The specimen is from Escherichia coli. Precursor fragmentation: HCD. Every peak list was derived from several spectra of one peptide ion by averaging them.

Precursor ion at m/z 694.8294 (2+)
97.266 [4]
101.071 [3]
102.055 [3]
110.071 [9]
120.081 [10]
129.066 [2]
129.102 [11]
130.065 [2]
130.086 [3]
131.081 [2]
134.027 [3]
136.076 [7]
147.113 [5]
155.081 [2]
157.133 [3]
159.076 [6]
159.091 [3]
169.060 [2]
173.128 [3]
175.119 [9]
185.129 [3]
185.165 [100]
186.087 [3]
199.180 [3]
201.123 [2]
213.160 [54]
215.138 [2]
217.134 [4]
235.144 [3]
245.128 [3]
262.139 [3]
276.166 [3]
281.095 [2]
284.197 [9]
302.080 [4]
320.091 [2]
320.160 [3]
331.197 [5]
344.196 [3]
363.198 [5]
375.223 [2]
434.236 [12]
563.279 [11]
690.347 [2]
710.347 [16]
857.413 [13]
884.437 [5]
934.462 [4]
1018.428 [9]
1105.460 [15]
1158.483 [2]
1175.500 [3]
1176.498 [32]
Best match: VIASC[Carboxymethyl]FFEASTR (confident, 99%)
Modified residues: carboxymethylation on C5; Formula: C61H93N15O20S; Share of listed intensity explained: 74%; Protein's organism: Escherichia coli; Order not fixed by the main ion series: V1-I2
Ion assignments: y1 +R at 175.119; y2 +T at 276.166; y3 +S at 363.198; y4 +A at 434.236; y5 +E at 563.279; y6 +F at 710.347; y7 +F at 857.413; y8 +C[Carboxymethyl] at 1018.428; y9 +S at 1105.460; y10 +A at 1176.498; b2 +VI at 213.160; b3 +A at 284.197; y10-H2O at 1158.483; a2 at 185.165; internal-AS-CO at 131.081; internal-IA-CO at 157.133; internal-AS at 159.076; internal-IA at 185.129; internal-ASC[Carboxymethyl]-H2O at 302.080; internal-ASC[Carboxymethyl] at 320.091; E immonium at 102.055; F immonium at 120.081